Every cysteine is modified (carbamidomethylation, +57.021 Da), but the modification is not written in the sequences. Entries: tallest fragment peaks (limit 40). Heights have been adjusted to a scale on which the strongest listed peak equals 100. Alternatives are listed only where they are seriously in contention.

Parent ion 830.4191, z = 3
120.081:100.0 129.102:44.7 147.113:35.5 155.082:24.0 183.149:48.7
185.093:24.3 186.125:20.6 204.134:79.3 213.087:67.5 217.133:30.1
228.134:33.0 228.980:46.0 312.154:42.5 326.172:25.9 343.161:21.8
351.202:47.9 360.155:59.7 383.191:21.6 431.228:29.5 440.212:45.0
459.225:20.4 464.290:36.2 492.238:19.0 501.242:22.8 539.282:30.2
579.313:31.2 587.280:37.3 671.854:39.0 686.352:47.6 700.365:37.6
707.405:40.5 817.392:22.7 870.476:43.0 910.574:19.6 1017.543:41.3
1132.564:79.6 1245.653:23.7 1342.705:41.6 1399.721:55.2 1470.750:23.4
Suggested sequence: none found
Measured neutral mass: 2488.235 Da

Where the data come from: The sample: organism: Metallosphaera javensis; material: whole cells; treatment: none (host monoculture). The proteins underwent trypsin digestion. Spectra were acquired by HCD fragmentation; the instrument was Orbitrap Exploris 480.